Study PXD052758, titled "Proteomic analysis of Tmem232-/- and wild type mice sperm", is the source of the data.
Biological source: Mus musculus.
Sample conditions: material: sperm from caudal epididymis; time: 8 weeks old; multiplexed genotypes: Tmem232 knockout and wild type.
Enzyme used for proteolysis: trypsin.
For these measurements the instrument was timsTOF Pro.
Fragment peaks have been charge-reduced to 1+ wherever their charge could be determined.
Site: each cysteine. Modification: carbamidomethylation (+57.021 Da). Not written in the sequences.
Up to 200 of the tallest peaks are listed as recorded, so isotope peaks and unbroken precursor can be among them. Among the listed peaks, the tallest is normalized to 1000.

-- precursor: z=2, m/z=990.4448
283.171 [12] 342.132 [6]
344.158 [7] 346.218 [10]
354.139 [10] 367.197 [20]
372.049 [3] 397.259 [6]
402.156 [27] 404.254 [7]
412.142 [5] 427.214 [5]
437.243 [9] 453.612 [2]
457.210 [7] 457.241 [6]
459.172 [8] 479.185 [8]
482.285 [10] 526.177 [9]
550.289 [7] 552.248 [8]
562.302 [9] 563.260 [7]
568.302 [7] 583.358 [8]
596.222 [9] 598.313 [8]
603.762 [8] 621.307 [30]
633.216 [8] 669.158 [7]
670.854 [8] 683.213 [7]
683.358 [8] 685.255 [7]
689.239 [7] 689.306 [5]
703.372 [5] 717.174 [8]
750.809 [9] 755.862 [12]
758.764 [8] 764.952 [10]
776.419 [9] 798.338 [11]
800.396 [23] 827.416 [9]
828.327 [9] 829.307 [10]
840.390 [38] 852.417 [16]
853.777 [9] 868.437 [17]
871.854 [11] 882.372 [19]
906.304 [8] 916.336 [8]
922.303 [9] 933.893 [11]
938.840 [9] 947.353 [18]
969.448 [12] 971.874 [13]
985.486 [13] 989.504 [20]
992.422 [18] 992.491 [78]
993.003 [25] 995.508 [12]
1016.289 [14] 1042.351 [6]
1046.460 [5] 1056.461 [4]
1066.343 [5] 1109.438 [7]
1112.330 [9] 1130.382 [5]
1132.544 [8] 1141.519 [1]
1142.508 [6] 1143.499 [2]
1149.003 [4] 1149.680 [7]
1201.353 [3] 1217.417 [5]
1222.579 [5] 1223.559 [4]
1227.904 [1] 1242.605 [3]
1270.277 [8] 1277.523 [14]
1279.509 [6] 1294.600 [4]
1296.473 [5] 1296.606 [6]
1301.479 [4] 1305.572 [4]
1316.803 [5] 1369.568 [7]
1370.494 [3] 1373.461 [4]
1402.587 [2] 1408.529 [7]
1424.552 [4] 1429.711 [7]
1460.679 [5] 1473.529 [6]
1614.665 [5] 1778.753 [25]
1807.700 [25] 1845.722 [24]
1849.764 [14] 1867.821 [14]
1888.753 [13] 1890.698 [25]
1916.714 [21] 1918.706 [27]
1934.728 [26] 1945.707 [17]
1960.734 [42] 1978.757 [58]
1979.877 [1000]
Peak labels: 367.197 y3, 969.448 y8, 1277.523 y11, 933.893 y16++, 457.241 b4, 703.372 b6, 840.390 b7, 1849.764 y16-NH3, 1979.877 parent
Best candidate: ISQQVFDGNNMEDIYGK with a sodium ion in place of a proton (+21.982 Da); the site is not settled 40%